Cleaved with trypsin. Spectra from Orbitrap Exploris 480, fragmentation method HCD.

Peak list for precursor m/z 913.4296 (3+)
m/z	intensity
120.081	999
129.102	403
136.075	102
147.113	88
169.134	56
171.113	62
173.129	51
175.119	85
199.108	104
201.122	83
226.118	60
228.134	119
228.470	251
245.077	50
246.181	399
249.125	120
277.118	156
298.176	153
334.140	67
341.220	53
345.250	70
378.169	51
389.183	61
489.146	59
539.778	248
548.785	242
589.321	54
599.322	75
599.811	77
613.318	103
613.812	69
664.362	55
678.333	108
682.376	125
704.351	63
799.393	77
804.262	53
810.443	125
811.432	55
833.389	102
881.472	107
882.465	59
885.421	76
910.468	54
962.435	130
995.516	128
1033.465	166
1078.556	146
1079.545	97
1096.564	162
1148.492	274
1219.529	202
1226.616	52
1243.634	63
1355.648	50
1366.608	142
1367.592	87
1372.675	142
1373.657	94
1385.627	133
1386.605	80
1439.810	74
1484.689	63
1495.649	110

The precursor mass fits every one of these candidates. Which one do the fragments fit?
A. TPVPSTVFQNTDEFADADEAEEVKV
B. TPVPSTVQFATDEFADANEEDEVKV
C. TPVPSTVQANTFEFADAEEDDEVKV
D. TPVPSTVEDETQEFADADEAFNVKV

C fits best. Looking at matched b and y ions, we get 6 for A, 9 for B, 21 for C and 7 for D.

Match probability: 0.98
Assignments: [(246.181, "y2"), (345.250, "y3"), (173.129, "y3²⁺"), (589.321, "y5"), (704.351, "y6"), (833.389, "y7"), (962.435, "y8"), (1033.465, "y9"), (1148.492, "y10"), (1219.529, "y11"), (1366.608, "y12"), (1495.649, "y13"), (199.108, "b2"), (298.176, "b3"), (682.376, "b7"), (810.443, "b8"), (881.472, "b9"), (995.516, "b10"), (1096.564, "b11"), (1243.634, "b12"), (1372.675, "b13"), (664.362, "b7-H2O"), (1078.556, "b11-H2O"), (1079.545, "b11-NH3"), (1226.616, "b12-NH3"), (1355.648, "b13-NH3"), (171.113, "a2"), (201.122, "internal-TV"), (228.134, "internal-VQ"), (245.077, "internal-ED"), (249.125, "internal-TF"), (277.118, "internal-FE"), (334.140, "internal-FAD"), (378.169, "internal-TFE"), (489.146, "internal-EEDD"), (120.081, "immonium F")]